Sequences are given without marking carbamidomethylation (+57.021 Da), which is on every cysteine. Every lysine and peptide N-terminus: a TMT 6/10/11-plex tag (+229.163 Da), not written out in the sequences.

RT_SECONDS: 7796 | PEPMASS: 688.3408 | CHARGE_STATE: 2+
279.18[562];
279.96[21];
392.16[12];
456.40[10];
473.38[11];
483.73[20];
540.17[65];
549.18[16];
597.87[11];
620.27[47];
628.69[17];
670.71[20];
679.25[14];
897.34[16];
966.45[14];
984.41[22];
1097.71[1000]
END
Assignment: NEYNFSLPY
Match confidence: 0.99
Other possibilities: none
Mass error: +0.9 ppm
Share of listed intensity explained: 87%
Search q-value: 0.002
Observed mass: 1374.667 Da
Specificity: one end was not made by the enzyme
Order not fixed by the main ion series: N1-F5, P8-Y9
Assignments: y2+ (279.18); y3+ (392.16); b5+ (897.34); b6-H2O+ (966.45); b6+ (984.41); b7+ (1097.71)

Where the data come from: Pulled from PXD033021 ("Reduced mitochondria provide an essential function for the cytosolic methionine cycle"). The sample derives from Paratrimastix pyriformis. Recorded for this sample: material: cells; tmt channels: differential centrifugation subcellular fractions (LOPIT). The proteins had been digested by trypsin. Setup: Orbitrap Fusion, CID. Fragment masses are of low resolution, good to about 0.5 m/z.